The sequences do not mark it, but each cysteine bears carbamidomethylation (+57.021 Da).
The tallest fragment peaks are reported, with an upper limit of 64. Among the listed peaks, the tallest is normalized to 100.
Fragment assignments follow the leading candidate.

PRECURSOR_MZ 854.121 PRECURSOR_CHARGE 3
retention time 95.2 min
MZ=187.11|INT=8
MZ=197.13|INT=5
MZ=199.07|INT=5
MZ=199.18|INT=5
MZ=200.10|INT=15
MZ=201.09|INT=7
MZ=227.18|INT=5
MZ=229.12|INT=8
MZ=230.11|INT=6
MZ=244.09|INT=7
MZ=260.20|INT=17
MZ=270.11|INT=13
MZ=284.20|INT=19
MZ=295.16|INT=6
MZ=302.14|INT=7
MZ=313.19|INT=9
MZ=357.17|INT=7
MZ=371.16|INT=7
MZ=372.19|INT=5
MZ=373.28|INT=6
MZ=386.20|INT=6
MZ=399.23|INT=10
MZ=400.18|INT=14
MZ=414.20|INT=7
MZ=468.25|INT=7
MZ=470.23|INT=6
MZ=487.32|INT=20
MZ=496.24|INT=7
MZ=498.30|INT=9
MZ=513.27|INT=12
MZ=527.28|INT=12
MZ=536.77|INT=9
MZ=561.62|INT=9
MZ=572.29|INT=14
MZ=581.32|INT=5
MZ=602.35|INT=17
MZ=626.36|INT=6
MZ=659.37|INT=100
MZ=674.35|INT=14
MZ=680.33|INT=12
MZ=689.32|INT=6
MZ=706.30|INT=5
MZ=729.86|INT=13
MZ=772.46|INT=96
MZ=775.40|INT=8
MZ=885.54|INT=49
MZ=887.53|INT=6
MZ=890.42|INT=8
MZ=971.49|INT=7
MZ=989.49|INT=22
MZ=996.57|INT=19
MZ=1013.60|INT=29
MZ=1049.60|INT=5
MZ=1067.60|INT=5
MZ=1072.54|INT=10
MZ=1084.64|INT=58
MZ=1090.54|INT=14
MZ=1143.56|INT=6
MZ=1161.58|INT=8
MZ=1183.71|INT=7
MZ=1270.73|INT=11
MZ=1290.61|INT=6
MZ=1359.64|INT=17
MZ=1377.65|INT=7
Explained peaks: 260.20 (y2); 373.28 (y3); 487.32 (y4); 602.35 (y5); 659.37 (y6); 772.46 (y7); 885.54 (y8); 1013.60 (y9); 1084.64 (y10); 1183.71 (y11); 1270.73 (y12); 284.20 (b3); 399.23 (b4); 527.28 (b5); 674.35 (b6); 775.40 (b7); 890.42 (b8); 989.49 (b9); 1090.54 (b10); 1161.58 (b11); 1377.65 (b13); 996.57 (y9-NH3); 498.30 (y9-H2O++); 971.49 (b9-H2O); 1072.54 (b10-H2O); 1143.56 (b11-H2O); 1359.64 (b13-H2O); 187.11 (internal SV); 199.18 (internal LI-CO); 200.10 (internal AQ); 201.09 (internal AE); 227.18 (internal LI); 229.12 (internal ID); 244.09 (internal DQ); 302.14 (internal TAE); 313.19 (internal AQL); 357.17 (internal IDQ); 386.20 (internal SVAQ); 400.18 (internal IGDN)
Best hit: GLIDQFTDVTAESVAQLIGDNLLK (prob. 0.99)
Modifications: none
Intensity explained: 79%
Backbone bonds with an ion: 20 of 23
Protein match: Nuclear pore protein (PSYICH_LOCUS10966, A0A9P0D7K7)
Protein positions: 588-611
Precursor neutral mass: 2559.341 Da
Residues the ladder does not order: G1-I3, L23-K24

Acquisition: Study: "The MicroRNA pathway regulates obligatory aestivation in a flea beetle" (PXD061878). Biological source: Psylliodes chrysocephalus. Recorded for this sample: material: whole body, adult females (pool of 4). Enzymatic digestion was performed using trypsin. The peptide ions were fragmented by HCD; the mass spectrometer was Q Exactive.